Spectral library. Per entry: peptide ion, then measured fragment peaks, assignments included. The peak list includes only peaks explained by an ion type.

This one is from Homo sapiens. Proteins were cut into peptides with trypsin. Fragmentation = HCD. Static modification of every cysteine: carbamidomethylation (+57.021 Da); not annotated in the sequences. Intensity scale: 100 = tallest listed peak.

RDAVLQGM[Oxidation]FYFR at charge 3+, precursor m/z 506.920
(442.243;100) (b4),
(555.327;62) (b5),
(632.321;57) (y4),
(772.379;49) (y6-CH4SO),
(836.378;29) (y6),
(485.252;27) (y3),
(527.332;26) (a5),
(414.247;24) (a4),
(740.407;19) (b7),
(322.189;18) (y2),
(343.173;18) (b3),
(175.120;15) (y1),
(683.385;15) (b6),
(120.081;15) (Imm-F),
(900.437;9) (y7-CH4SO),
(715.359;9) (y5-CH4SO),
(723.380;7) (b7-NH3),
(964.437;7) (y7),
(779.355;7) (y5),
(136.076;7) (Imm-Y),
(242.151;6) (internal LQ),
(370.708;6) (b7 2+),
(947.412;6) (y7-NH3),
(655.390;5) (a6),
(305.162;5) (y2-NH3)
How sure: 0.90

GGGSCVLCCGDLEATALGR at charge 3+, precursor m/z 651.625
(588.347;100) (y6),
(517.310;66) (y5),
(717.389;57) (y7),
(175.119;57) (y1),
(416.261;44) (y4),
(345.225;34) (y3),
(493.118;29) (internal CCGD),
(133.043;28) (Imm-C(cam)),
(333.086;28) (internal CGD),
(232.141;27) (y2),
(102.056;22) (Imm-E),
(830.480;18) (y8),
(1002.523;17) (y10),
(1123.397;16) (b11),
(699.377;15) (y7-H2O),
(158.092;15) (y1-NH3),
(518.205;15) (b6),
(274.123;13) (internal LC),
(500.192;13) (b6-H2O)
How sure: 0.99

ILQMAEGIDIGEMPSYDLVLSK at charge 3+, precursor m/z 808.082
(1021.558;100) (y9),
(924.505;25) (y8),
(201.124;25) (internal LS),
(463.182;24) (internal PSYD),
(971.488;23) (b9),
(355.234;19) (b3),
(187.072;18) (internal EG),
(199.181;17) (a2),
(743.378;16) (b7),
(856.462;16) (b8),
(576.266;16) (internal PSYDL),
(234.146;16) (y2),
(347.229;15) (y3),
(185.092;14) (internal PS),
(215.139;13) (y4-NH3 2+),
(511.285;13) (y9 2+),
(1338.660;12) (y12),
(227.176;12) (b2),
(171.113;12) (internal GI),
(1152.592;12) (y10),
(229.119;12) (internal ID),
(557.313;11) (b5),
(837.478;11) (y7),
(242.150;11) (internal LQ),
(446.298;10) (y4),
(686.362;10) (b6)
How sure: 0.99